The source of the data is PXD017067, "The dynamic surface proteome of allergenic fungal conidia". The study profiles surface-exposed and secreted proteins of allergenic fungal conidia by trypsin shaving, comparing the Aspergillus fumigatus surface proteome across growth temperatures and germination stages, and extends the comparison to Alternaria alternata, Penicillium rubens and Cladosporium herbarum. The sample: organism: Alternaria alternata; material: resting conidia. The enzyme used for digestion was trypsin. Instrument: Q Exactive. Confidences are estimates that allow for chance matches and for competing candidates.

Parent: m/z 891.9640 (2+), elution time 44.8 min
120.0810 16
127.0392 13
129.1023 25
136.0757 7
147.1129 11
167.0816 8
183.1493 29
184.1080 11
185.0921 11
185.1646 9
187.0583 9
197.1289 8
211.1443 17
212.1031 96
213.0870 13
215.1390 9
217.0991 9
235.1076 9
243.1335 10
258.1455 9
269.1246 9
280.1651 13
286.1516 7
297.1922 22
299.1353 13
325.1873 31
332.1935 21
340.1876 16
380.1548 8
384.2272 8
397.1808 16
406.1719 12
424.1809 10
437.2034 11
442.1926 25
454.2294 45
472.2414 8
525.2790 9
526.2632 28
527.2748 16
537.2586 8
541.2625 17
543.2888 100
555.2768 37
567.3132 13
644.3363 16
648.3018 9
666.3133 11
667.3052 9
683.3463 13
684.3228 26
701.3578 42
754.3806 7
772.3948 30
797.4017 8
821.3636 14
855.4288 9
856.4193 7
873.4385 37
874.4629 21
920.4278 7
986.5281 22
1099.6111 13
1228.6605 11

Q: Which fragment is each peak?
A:
147.1129: y1
332.1935: y3
543.2888: y5
644.3363: y6
701.3578: y7
772.3948: y8
873.4385: y9
986.5281: y10
1099.6111: y11
1228.6605: y12
442.1926: b4
555.2768: b5
684.3228: b6
797.4017: b7
129.1023: y1-H2O
258.1455: y2-NH3
526.2632: y5-NH3
683.3463: y7-H2O
754.3806: y8-H2O
855.4288: y9-H2O
856.4193: y9-NH3
213.0870: b2-H2O
424.1809: b4-H2O
666.3133: b6-H2O
167.0816: SP-H2O internal
184.1080: PN-CO internal
185.0921: SP internal
197.1289: LT-H2O internal
212.1031: PN internal
215.1390: LT internal
243.1335: IE internal
269.1246: PNG internal
299.1353: SPN internal
325.1873: PNI internal
397.1808: PNGQ internal
454.2294: PNIE internal
567.3132: PNIEL internal

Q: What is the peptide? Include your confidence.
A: [+42.0106]-TSPNIELLTAGTPNGQK
How sure: very high